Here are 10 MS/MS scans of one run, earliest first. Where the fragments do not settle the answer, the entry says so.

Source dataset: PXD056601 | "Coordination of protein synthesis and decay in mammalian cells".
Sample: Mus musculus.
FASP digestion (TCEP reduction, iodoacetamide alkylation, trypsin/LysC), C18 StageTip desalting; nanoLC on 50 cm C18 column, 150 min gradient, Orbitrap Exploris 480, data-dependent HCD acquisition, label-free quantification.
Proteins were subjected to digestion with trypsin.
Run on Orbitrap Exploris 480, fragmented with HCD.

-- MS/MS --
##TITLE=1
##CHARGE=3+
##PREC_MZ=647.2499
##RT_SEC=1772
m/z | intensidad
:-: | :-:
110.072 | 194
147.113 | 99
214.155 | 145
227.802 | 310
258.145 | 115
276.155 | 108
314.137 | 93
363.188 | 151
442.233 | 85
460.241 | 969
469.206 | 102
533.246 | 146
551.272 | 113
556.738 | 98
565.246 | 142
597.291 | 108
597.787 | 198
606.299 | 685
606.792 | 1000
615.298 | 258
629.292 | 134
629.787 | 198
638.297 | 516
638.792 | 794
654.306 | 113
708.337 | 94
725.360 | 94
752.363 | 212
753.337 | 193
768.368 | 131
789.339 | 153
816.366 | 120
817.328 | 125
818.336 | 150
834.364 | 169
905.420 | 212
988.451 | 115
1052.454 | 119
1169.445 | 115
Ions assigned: -
Putative peptide: unassigned
Several fragments fit a peptide of similar m/z: QLM[+15.9949]HNGHPSEK, charge 2, m/z 647.30; its peaks: y1 147.113, y2 276.155, y3 363.188, y4 460.241, y7 768.368, b7 834.364, y8 905.420, y9 1052.454

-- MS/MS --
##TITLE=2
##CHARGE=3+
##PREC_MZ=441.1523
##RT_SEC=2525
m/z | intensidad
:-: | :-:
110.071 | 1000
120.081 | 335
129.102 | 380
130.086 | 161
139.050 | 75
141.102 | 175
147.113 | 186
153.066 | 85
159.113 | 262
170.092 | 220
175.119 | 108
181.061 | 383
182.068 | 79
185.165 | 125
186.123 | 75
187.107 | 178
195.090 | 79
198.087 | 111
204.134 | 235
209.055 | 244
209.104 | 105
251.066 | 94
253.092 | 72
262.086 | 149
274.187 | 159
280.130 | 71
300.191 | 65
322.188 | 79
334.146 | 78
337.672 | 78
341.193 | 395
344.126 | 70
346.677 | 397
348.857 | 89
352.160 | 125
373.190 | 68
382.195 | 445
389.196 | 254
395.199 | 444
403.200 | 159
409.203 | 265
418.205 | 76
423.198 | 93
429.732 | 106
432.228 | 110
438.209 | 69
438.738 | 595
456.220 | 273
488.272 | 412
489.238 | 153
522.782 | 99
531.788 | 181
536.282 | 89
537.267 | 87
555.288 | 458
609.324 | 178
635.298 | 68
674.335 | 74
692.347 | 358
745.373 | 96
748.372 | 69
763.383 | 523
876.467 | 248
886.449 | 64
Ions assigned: -
Putative peptide: unknown

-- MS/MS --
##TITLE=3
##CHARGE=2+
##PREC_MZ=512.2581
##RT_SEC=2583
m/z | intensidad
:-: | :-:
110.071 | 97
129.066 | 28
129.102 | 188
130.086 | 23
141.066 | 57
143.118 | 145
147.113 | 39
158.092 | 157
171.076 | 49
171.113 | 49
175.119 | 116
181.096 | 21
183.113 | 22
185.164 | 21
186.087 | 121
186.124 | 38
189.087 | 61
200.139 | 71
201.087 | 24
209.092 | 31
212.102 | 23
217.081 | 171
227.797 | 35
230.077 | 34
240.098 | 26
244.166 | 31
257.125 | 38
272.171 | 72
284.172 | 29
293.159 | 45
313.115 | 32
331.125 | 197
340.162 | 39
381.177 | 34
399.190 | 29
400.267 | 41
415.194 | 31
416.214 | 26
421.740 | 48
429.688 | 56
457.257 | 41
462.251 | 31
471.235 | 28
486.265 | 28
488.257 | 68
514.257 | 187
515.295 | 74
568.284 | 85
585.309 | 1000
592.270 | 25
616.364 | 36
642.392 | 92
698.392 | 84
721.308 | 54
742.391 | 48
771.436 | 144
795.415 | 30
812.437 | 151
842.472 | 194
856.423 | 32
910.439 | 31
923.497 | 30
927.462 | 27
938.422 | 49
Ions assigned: -
Putative peptide: not identified

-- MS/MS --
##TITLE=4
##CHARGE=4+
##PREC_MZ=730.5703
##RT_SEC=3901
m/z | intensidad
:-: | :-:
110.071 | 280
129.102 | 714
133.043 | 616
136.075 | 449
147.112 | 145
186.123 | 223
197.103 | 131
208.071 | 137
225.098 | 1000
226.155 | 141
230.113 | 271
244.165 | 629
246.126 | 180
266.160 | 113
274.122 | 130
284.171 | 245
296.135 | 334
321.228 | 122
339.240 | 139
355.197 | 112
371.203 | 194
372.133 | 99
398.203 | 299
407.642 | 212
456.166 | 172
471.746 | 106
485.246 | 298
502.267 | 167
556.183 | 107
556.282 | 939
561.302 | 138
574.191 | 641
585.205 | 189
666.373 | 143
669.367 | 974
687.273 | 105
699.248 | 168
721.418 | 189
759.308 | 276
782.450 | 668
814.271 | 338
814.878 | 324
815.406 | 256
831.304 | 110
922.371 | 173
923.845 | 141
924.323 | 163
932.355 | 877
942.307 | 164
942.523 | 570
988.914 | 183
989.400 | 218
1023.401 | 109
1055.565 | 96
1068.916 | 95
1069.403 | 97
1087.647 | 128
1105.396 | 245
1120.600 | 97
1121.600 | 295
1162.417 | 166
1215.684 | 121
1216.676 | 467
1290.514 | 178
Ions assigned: -
Putative peptide: unknown

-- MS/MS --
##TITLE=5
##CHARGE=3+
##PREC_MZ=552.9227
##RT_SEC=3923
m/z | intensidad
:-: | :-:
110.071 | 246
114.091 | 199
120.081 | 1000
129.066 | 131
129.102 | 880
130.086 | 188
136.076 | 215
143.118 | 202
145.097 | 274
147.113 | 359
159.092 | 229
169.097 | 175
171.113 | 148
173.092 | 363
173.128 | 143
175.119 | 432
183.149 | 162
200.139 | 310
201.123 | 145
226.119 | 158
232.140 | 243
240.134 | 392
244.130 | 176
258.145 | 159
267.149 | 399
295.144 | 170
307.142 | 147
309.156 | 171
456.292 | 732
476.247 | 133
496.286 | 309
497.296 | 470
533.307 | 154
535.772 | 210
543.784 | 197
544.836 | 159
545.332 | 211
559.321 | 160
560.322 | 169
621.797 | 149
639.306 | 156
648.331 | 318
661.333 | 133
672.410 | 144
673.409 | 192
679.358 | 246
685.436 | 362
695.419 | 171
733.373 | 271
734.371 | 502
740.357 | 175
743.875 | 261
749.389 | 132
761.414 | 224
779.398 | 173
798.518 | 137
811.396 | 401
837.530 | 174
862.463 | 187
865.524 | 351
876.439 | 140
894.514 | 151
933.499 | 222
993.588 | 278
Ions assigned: [(110.071, "imm(H)"), (129.102, "y1-H2O"), (130.086, "y1-NH3"), (147.113, "y1"), (159.092, "imm(W)"), (307.142, "y2"), (535.772, "y8(2+)"), (621.797, "y10(2+)")]
Putative peptide: NGGWGDIRDHELC[+57.0215]K (80%); or another sequence or form (20%)

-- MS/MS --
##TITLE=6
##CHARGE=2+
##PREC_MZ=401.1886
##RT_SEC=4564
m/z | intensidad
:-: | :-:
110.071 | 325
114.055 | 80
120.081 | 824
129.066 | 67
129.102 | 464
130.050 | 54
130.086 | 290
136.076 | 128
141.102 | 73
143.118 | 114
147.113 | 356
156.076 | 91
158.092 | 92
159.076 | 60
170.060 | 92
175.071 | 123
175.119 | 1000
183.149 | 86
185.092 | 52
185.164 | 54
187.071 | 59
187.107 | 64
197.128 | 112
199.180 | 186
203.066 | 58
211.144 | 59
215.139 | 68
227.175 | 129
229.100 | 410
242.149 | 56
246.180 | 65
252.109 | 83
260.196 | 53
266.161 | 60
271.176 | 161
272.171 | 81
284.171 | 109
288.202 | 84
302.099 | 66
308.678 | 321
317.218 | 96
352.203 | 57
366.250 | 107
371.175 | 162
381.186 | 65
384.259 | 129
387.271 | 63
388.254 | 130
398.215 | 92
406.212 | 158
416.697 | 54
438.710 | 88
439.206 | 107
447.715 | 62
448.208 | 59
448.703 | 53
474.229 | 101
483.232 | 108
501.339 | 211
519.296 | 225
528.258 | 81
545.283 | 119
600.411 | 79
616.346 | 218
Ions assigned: -
Putative peptide: unassigned

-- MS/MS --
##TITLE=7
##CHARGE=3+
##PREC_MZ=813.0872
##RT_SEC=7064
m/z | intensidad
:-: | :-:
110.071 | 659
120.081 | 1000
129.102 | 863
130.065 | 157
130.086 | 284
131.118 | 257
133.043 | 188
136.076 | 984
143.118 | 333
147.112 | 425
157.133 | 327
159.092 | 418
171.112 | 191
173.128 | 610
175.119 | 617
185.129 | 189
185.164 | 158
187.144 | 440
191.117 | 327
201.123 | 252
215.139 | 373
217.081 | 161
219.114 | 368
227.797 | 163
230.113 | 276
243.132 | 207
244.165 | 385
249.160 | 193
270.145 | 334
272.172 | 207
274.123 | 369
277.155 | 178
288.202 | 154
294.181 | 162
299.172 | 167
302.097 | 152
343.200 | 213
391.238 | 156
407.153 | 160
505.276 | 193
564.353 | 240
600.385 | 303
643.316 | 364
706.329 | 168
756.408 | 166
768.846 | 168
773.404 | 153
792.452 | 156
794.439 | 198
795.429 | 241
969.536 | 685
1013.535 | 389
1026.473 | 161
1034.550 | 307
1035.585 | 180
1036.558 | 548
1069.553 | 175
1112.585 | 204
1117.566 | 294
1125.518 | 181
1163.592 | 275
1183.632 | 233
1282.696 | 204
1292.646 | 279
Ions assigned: -
Putative peptide: unknown

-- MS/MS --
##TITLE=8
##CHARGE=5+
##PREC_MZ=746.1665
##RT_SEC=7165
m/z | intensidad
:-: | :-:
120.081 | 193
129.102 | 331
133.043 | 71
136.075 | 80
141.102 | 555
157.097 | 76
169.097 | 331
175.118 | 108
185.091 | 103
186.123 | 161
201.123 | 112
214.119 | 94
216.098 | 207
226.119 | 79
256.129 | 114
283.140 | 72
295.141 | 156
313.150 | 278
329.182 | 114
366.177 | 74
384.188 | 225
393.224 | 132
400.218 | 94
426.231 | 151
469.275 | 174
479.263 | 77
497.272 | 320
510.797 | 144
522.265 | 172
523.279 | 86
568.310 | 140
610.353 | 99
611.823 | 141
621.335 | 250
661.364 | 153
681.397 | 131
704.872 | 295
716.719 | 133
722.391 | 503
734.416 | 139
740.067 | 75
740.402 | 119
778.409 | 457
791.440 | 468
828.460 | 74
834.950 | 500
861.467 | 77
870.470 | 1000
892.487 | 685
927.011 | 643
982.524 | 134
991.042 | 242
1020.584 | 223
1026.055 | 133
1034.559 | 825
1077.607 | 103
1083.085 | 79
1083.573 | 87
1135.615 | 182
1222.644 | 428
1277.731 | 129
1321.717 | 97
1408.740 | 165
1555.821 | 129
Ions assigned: -
Putative peptide: none found
Several fragments fit a peptide of similar m/z: APSQLALFSVSDKTGLVEFAR, charge 3, m/z 746.07; its peaks: b2 169.097, y1 175.118, b3 256.129, b4 384.188, y3 393.224, b5 497.272, y4 522.265, b6 568.310, y5 621.335, b7 681.397, y6 734.416, y7 791.440, b8 828.460, y8 892.487, y9 1020.584, y10 1135.615, y11 1222.644, y12 1321.717, y13 1408.740, y14 1555.821

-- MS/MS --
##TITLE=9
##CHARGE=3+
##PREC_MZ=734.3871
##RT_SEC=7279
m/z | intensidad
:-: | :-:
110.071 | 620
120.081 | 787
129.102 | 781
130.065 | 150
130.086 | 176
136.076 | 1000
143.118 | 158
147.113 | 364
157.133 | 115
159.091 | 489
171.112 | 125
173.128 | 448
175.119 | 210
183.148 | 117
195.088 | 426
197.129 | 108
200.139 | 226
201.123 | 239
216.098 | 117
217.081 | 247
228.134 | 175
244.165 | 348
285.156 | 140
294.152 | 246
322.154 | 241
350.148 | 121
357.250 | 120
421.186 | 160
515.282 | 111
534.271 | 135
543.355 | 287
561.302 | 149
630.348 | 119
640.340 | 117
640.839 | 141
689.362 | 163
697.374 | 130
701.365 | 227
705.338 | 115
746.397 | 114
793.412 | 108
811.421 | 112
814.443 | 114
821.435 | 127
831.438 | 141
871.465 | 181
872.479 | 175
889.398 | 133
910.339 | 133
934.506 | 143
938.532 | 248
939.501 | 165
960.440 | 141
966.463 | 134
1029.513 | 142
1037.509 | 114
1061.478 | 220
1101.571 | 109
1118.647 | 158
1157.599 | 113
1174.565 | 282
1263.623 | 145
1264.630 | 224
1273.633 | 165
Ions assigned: -
Putative peptide: unassigned

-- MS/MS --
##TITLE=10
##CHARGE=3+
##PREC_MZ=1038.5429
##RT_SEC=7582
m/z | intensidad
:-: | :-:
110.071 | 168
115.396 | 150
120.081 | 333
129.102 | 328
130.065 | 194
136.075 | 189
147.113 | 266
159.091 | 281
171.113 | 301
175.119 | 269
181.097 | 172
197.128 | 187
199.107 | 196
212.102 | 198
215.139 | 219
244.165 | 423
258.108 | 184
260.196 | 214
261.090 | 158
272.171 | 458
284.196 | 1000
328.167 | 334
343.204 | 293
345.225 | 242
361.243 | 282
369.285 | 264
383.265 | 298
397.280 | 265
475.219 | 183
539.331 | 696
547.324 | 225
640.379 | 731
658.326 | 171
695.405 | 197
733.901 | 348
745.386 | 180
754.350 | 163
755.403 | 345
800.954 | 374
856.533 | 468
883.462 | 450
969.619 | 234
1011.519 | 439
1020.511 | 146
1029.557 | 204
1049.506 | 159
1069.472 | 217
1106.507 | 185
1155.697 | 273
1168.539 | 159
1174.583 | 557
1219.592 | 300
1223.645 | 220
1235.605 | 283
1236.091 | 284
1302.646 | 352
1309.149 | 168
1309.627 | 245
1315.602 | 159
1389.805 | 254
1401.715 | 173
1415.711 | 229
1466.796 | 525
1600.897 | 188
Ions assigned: -
Putative peptide: unassigned